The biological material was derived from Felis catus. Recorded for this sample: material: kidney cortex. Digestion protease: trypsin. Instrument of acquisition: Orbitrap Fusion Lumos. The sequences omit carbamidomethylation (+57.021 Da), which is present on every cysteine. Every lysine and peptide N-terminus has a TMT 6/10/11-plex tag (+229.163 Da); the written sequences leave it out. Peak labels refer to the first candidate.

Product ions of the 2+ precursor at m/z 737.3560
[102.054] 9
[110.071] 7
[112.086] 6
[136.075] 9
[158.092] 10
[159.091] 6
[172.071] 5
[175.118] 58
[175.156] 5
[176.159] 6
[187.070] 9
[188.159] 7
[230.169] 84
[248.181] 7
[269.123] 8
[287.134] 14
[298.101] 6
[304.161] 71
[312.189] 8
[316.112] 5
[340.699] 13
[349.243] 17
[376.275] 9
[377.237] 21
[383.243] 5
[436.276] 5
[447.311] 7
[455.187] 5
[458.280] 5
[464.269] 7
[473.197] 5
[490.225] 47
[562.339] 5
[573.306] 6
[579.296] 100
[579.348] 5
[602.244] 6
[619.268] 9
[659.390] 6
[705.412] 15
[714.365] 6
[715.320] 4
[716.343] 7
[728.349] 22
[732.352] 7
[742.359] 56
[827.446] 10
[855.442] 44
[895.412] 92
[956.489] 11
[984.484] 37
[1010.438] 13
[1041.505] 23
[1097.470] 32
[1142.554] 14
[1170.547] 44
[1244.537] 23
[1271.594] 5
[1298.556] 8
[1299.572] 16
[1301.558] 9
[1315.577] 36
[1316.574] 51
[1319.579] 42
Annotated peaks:
| m/z | ion |
|---|---|
| 175.118 | y1 +R |
| 304.161 | y2 +E |
| 490.225 | y4 +GE |
| 619.268 | y5 +E |
| 732.352 | y6 +L |
| 895.412 | y7 +Y |
| 1010.438 | y8 +D |
| 1097.470 | y9 +S |
| 377.237 | b1 +F |
| 464.269 | b2 +S |
| 579.296 | b3 +D |
| 742.359 | b4 +Y |
| 855.442 | b5 +L |
| 984.484 | b6 +E |
| 1041.505 | b7 +G |
| 1170.547 | b8 +E |
| 158.092 | y1-NH3 |
| 287.134 | y2-NH3 |
| 473.197 | y4-NH3 |
| 602.244 | y5-NH3 |
| 715.320 | y6-NH3 |
| 349.243 | a1 |
| 436.276 | a2 |
| 714.365 | a4 |
| 827.446 | a5 |
| 956.489 | a6 |
| 1142.554 | a8 |
| 728.349 | parent-H2O++ |
| 187.070 | int. EG |
| 298.101 | int. EGE-H2O |
| 316.112 | int. EGE |
| 102.054 | imm(E) |
| 112.086 | imm(R-NH3) |
| 136.075 | imm(Y) |
| 230.169 | tag ion |
Peptide: FSDYLEGEER - confident
Modifications: only the fixed ones
Molecular formula: C62[13C]4H97N14[15N]O23
Precursor mass error: -0.8 ppm
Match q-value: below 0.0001
Protein match: EGF-like domain-containing protein (LRP2, A0ABI8A380)
Taxon: Felis catus
Neutral mass: 1472.697 Da